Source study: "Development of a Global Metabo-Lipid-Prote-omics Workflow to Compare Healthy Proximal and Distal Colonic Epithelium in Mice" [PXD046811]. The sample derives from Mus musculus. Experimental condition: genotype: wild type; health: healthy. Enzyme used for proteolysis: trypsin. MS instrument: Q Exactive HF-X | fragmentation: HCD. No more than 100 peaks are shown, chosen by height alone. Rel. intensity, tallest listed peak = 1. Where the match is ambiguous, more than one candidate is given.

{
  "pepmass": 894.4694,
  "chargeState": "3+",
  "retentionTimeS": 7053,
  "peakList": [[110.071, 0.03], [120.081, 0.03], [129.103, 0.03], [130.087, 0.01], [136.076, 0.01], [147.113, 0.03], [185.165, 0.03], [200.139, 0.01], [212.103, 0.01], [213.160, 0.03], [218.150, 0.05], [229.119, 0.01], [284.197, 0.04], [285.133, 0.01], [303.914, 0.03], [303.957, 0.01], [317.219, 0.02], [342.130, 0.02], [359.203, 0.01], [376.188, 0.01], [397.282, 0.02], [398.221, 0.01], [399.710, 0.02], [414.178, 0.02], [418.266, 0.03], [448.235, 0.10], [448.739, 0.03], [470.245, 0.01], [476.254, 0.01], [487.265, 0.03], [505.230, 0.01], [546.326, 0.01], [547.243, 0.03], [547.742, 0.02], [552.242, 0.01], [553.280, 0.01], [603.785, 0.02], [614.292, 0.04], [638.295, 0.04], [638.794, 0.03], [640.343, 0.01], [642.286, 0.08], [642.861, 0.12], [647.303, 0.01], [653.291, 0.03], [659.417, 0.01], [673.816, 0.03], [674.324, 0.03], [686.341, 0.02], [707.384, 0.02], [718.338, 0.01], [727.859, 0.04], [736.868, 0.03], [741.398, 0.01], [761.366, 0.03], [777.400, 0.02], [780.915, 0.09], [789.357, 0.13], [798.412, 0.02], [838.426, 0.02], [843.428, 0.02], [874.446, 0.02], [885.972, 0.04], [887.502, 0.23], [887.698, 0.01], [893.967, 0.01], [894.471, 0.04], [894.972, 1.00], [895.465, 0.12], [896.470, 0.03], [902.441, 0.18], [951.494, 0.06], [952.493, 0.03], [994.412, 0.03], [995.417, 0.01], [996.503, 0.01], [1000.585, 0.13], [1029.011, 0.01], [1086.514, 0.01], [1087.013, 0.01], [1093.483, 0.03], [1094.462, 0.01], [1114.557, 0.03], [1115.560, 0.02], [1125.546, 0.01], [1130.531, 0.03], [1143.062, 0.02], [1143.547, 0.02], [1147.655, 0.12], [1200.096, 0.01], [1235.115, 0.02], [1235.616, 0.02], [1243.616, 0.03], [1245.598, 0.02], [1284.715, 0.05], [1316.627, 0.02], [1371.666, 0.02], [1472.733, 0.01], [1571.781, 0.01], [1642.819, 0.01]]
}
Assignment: LVALLDTLDRW(diox)IDETPPVDQPSR
Confidence: 0.35
What each peak is: 359.203 y3+ +PSR, 487.265 y4+ +Q, 798.412 y7+ +PVD, 399.710 y7++, 448.235 y8++ +P, 996.503 y9+ +T, 1125.546 y10+ +E, 1029.011 y17++, 1086.514 y18++ +D, 1143.062 y19++ +L, 1235.115 y21++ +AL, 213.160 b2+ +LV, 284.197 b3+ +A, 397.282 b4+ +L, 843.428 b14++, 185.165 a2+, 448.739 y8++ isotope, 1087.013 y18++ isotope, 1235.616 y21++ isotope